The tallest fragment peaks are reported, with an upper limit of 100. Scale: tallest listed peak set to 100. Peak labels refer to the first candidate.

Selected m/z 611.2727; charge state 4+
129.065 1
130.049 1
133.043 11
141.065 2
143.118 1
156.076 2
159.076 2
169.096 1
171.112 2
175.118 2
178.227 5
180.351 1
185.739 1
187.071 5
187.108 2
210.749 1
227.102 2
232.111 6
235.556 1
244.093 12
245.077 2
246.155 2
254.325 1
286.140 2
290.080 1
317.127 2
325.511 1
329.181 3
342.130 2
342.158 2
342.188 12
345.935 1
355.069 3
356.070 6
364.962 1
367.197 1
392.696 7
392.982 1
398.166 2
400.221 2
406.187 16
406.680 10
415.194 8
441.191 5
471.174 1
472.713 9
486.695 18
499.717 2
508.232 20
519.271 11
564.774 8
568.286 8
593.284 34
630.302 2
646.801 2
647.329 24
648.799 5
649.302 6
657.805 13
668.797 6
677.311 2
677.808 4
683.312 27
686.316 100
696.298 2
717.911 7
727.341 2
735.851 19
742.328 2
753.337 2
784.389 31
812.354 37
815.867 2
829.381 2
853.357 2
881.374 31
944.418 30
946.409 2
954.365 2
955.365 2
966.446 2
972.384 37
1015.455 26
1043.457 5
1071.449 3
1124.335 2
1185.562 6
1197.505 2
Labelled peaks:
| m/z | ion |
|---|---|
| 133.043 | immonium C(cam) |
| 143.118 | internal GL-28 |
| 159.076 | internal GE-28 |
| 171.112 | internal GL |
| 175.118 | y_1 |
| 187.071 | internal GE |
| 227.102 | internal PE |
| 244.093 | internal GEG |
| 245.077 | internal ED |
| 246.155 | y_2 |
| 286.140 | internal VGE |
| 290.080 | internal EC(cam) |
| 317.127 | internal C(cam)VG |
| 342.130 | internal PED |
| 342.158 | b_6(2+) |
| 342.188 | b_3 |
| 392.696 | y_6(2+) |
| 398.166 | b_7-17(2+) |
| 406.187 | y_3 |
| 406.680 | b_7(2+) |
| 471.174 | internal PEDE |
| 472.713 | y_7(2+) |
| 486.695 | b_8(2+) |
| 499.717 | y_8-17(2+) |
| 508.232 | y_8(2+) |
| 519.271 | y_4 |
| 564.774 | y_9(2+) |
| 568.286 | b_5 |
| 593.284 | y_10(2+) |
| 630.302 | y_5-17 |
| 647.329 | y_5 |
| 648.799 | y_11-18(2+) |
| 649.302 | y_11-18(2+) iso1 |
| 657.805 | y_11(2+) |
| 677.311 | y_12-18(2+) |
| 677.808 | y_12-17(2+) |
| 683.312 | b_6 |
| 686.316 | y_12(2+) |
| 727.341 | y_13-17(2+) |
| 735.851 | y_13(2+) |
| 784.389 | y_6 |
| 812.354 | b_7 |
| 815.867 | y_14(2+) |
| 944.418 | y_7 |
| 954.365 | b_8-18 |
| 955.365 | b_8-17 |
| 972.384 | b_8 |
| 1015.455 | y_8 |
| 1043.457 | a_9 |
| 1071.449 | b_9 |
| 1185.562 | y_10 |
Leading candidate: ANRPEDEC(cam)VGEGLAC(cam)HQLC(cam)AR
How sure: high
Elemental formula: C96H156N34O35S3
Precursor mass error: -0.7 ppm
Explained intensity: 83%
Bond coverage: 17 of 20
Specificity: one end was not made by the enzyme

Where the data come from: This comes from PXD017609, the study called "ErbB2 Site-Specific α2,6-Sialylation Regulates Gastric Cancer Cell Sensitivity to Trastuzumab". The sample material stems from Homo sapiens. Recorded for this sample: material: ErbB2 immunoprecipitate, gel band. Proteins were subjected to digestion with trypsin. Instrument = Orbitrap Fusion; fragmentation = HCD.